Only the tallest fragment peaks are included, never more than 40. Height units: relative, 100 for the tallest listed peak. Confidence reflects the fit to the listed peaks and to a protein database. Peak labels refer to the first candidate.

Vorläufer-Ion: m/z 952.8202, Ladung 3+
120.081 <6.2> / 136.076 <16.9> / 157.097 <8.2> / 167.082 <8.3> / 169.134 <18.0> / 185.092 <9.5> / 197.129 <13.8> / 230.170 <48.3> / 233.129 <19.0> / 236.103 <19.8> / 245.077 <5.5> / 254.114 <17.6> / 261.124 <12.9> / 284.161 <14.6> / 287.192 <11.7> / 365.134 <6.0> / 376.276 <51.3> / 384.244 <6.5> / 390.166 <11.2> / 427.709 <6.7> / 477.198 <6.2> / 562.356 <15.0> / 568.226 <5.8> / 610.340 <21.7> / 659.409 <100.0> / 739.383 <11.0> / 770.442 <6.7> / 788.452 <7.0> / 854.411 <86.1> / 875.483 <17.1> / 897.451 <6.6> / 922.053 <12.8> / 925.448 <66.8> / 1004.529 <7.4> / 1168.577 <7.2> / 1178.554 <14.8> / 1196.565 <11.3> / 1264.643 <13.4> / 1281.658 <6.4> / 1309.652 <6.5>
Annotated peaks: 376.276 -> y1+ | 562.356 -> y2+ | 659.409 -> y3+ | 788.452 -> y4+ | 875.483 -> y5+ | 1004.529 -> y6+ | 1264.643 -> y8+ | 287.192 -> b1+ | 384.244 -> b2+ | 610.340 -> b4+ | 739.383 -> b5+ | 854.411 -> b6+ | 925.448 -> b7+ | 1196.565 -> b10+ | 1309.652 -> b11+ | 770.442 -> y4-H2O+ | 1178.554 -> b10-H2O+ | 897.451 -> a7+ | 1168.577 -> a10+ | 1281.658 -> a11+ | 157.097 -> int(PS-CO) | 167.082 -> int(PS-H2O) | 169.134 -> int(PV-CO) | 185.092 -> int(PS) | 197.129 -> int(PV) | 233.129 -> int(PY-CO) | 245.077 -> int(ED) | 261.124 -> int(PY) | 284.161 -> int(PVS) | 390.166 -> int(PYE) | 477.198 -> int(SPYE) | 568.226 -> int(PPEED) | 136.076 -> imm. Y | 230.170 -> whole tag
ID: (+229.16)-GPPEEDAPSSLPVSPYESEPWK(+229.16) - secure
Backbone bonds with an ion: 15 of 21
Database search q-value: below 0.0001
Organism: Mus musculus
Precursor neutral mass: 2855.439 Da

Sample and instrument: The sample is from Mus musculus. Protein cleavage by trypsin. Instrument of acquisition: Q Exactive HF.